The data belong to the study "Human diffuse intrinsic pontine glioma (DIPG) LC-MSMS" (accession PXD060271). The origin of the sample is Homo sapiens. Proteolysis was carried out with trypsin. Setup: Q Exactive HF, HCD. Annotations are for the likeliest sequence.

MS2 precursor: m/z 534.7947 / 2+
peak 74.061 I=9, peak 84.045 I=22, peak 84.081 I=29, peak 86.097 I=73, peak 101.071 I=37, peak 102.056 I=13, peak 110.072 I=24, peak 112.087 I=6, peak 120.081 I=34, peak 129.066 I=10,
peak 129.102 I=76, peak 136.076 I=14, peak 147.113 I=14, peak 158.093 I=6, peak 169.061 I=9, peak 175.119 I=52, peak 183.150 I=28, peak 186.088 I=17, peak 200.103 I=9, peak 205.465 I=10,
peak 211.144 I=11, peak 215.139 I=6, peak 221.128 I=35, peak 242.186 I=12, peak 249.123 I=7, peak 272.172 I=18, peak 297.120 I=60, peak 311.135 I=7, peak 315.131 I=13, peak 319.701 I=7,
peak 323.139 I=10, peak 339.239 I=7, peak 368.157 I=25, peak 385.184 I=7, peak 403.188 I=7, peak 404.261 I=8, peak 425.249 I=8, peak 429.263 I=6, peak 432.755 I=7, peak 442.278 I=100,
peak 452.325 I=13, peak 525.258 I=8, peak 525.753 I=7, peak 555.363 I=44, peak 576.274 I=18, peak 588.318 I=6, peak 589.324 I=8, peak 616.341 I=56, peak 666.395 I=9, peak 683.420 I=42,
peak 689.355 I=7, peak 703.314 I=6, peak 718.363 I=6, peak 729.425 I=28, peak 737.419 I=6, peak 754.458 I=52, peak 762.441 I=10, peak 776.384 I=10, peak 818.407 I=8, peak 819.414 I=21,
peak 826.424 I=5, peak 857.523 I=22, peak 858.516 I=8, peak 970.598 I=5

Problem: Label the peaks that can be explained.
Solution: 175.119 is y1 +R | 442.278 is y4 +PAV | 555.363 is y5 +L | 683.420 is y6 +Q | 754.458 is y7 +A | 315.131 is b3 +EGQ | 158.093 is y1-17 | 425.249 is y4-17 | 666.395 is y6-17 | 169.061 is b2-18 | 297.120 is b3-18 | 368.157 is b4-18 | 102.056 is a1 | 183.150 is LP-28 internal | 186.088 is GQ internal | 200.103 is QA internal | 211.144 is LP internal | 385.184 is GQAQ internal | 84.045 is immonium E-18 | 86.097 is immonium L/I | 101.071 is immonium Q | 112.087 is immonium R-17

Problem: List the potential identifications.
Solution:
* EGQAQLPAVR (99%)

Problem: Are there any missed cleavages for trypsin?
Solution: Missed sites: 0.